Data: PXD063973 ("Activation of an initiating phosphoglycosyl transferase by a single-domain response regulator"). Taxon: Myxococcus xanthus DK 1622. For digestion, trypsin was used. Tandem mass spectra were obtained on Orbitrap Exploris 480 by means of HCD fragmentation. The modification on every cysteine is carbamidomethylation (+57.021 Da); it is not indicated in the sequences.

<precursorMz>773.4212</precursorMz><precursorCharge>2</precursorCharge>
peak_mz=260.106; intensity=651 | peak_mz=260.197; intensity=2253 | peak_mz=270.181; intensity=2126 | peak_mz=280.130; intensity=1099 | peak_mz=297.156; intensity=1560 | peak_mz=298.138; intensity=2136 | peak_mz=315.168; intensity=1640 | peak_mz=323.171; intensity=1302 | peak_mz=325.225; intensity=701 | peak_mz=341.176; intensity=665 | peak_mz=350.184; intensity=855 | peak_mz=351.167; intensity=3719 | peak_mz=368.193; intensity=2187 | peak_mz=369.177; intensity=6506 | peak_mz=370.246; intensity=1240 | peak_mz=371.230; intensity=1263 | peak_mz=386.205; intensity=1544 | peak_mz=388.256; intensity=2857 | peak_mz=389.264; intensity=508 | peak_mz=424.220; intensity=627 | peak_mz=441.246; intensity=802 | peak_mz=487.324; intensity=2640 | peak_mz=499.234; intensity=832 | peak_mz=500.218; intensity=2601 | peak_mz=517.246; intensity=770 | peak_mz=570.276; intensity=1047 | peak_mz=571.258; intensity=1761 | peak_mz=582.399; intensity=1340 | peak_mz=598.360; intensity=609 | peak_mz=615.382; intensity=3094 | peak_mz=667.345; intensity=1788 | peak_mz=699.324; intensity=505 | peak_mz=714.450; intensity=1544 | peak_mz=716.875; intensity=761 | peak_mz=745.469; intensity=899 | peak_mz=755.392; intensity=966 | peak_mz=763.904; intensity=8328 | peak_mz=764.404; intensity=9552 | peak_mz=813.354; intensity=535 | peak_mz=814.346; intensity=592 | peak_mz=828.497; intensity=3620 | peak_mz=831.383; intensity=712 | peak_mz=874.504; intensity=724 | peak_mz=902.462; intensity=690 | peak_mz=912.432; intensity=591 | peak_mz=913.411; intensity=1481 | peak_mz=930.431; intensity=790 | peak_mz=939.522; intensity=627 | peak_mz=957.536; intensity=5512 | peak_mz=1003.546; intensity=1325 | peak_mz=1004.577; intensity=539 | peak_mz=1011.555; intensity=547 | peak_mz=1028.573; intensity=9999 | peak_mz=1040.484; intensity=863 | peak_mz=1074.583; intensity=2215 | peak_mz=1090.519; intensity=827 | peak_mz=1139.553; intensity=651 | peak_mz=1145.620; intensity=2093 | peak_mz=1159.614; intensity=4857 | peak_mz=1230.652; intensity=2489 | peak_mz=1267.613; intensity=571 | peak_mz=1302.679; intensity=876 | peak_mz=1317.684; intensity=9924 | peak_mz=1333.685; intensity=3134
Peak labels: y12 1333.69 | y9 1074.58 | b3 270.18 | y10 1145.62 | y12(2+) 667.35 | y5 582.40 | y8 1003.55 | y6 745.47 | b12 1302.68 | y13(2+) 716.88 | y7 874.50 | int GMA 260.11
Putative IDs:
1) IVGMAAEEYPKLPK [99%]
Mods: none | Chemical formula: C71H116N16O20S | Precursor mass error: +0.4 ppm | Share of listed intensity explained: 14% | Protein match: Beta sliding clamp (dnaN, Q1DFQ6) | Protein positions: 107-120 | Organism: Myxococcus xanthus | Neutral mass: 1544.828 Da | Order not shown by the fragments: P10-L12, P13-K14